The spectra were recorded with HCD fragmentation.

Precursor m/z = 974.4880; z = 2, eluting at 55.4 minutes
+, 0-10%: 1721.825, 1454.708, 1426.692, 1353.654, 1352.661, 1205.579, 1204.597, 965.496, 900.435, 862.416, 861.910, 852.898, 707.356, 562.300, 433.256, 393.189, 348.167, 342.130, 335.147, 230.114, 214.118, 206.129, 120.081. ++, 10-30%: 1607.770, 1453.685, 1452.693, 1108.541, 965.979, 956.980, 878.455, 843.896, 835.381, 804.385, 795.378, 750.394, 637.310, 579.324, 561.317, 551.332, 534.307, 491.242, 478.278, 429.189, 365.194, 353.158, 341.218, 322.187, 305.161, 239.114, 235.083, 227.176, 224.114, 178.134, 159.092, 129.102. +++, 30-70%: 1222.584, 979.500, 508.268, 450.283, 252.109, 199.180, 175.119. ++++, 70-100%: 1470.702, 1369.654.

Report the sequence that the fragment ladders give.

The precursor's neutral mass is 1946.961 Da, given m/z 974.4880 and charge 2+.

y-ion ladder, read starting at the C-terminus, from H2O plus a proton (19.018):
y1 175.119: +156.101 = R
y2 322.187: +147.068 = F
y3 508.268: +186.081 = W
y4 637.310: +129.042 = E
y5 750.394: +113.084 = L/I
y6 878.455: +128.061 = Q
y7 979.500: +101.045 = T
y8 1108.541: +129.041 = E
y9 1222.584: +114.043 = N
y10 1369.654: +147.070 = F
y11 1470.702: +101.048 = T
y12 1607.770: +137.068 = H
MH+ exceeds the last y ion by 340.20, corresponding to a gap, left open

Series: b; read from: N-terminus; start: a proton (1.007):
b2 227.176: +226.169 = a gap consistent with L/I + L/I
b3 341.218: +114.042 = N
b4 478.278: +137.060 = H
b5 579.324: +101.046 = T

What the steps support is [226.169 Da]NHTFNETQLEWFR; they leave the rest open. L is written for L/I.

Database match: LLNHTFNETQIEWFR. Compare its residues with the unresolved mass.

LL weighs 226.168, for the gap of 226.169.
Its calculated mass is 1946.964 Da, and the precursor gives 1946.961.

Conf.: 0.99
Fragment matches: 175.12 -> y1, 322.19 -> y2, 508.27 -> y3, 637.31 -> y4, 750.39 -> y5, 878.46 -> y6, 979.50 -> y7, 1108.54 -> y8, 1222.58 -> y9, 1369.65 -> y10, 1470.70 -> y11, 1607.77 -> y12, 804.39 -> y12^2+, 227.18 -> b2, 341.22 -> b3, 478.28 -> b4, 579.32 -> b5, 305.16 -> y2-NH3, 491.24 -> y3-NH3, 1452.69 -> y11-H2O, 1453.69 -> y11-NH3, 795.38 -> y12-H2O^2+, 852.90 -> y13-NH3^2+, 561.32 -> b5-H2O, 562.30 -> b5-NH3, 199.18 -> a2, 450.28 -> a4, 551.33 -> a5, 965.98 -> parent-NH3^2+, 224.11 -> NH-CO internal, 230.11 -> TQ internal, 239.11 -> HT internal, 252.11 -> NH internal, 335.15 -> NHT-H2O internal, 353.16 -> NHT internal, 365.19 -> LNH internal, 120.08 -> Imm-F, 159.09 -> Imm-W